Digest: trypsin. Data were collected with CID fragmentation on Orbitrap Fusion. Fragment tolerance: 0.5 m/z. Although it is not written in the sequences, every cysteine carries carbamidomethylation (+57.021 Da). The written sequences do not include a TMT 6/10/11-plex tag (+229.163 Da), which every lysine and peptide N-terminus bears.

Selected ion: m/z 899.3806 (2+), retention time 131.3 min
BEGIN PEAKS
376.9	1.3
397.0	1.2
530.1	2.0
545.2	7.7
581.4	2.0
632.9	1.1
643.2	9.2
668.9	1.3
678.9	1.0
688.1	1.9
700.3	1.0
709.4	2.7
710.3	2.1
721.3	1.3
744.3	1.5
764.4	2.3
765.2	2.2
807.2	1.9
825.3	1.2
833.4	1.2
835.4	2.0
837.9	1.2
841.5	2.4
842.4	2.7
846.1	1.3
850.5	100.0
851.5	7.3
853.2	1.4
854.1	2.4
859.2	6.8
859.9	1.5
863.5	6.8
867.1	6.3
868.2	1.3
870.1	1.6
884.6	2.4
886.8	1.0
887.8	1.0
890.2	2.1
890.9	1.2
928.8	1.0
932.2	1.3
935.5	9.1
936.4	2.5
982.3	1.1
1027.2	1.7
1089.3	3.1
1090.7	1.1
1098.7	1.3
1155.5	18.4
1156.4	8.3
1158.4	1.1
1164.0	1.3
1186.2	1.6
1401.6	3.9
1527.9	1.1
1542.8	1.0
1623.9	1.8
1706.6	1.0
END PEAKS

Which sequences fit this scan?
S(+79.97)MDGYPEQFCVR - 0.99

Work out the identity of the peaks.
545.2: b3-H3PO4; 581.4: y4; 643.2: b3; 709.4: y5; 765.2: b5-H3PO4; 850.5: parent-H3PO4 2+; 863.5: b5; 935.5: y7; 936.4: y7 M+1; 1155.5: y9; 1156.4: y9 M+1; 1401.6: y11

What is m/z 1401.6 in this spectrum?
m/z 1401.6, ion y11, the last 11 residues (MDGYPEQFCVR), charge 1+.

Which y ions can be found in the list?
y4, y5, y7, y9 and y11.

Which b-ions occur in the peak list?
b3 and b5.